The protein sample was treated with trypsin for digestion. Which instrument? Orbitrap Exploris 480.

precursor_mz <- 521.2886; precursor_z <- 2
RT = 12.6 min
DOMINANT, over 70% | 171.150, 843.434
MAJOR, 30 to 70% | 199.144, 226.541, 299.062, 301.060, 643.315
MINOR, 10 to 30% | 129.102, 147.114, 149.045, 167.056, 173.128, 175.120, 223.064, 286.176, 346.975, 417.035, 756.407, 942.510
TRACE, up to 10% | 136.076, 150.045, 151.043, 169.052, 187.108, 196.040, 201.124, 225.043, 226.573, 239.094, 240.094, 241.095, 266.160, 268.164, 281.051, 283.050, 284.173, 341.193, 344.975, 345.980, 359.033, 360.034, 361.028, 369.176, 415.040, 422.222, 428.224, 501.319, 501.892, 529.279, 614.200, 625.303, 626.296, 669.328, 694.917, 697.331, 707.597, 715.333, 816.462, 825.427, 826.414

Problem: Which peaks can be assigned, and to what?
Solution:
147.114 → y1
284.173 → y2
341.193 → y3
428.224 → y4
529.279 → y5
643.315 → y6
756.407 → y7
843.434 → y8
422.222 → y8^2
942.510 → y9
199.144 → b2
286.176 → b3
129.102 → y1-H2O
266.160 → y2-H2O
625.303 → y6-H2O
626.296 → y6-NH3
825.427 → y8-H2O
826.414 → y8-NH3
268.164 → b3-H2O
171.150 → a2
173.128 → internal SI-CO
187.108 → internal VS
201.124 → internal SI

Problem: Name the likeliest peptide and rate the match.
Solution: VVSINTSGHK (prob. 99%)

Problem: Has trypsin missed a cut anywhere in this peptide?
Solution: None.

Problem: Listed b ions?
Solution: b2 and b3.

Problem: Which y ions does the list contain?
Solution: y1, y2, y3, y4, y5, y6, y7, y8 and y9.

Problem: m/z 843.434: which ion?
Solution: That peak, m/z 843.434, is y8: the last 8 residues (SINTSGHK), charge 1+.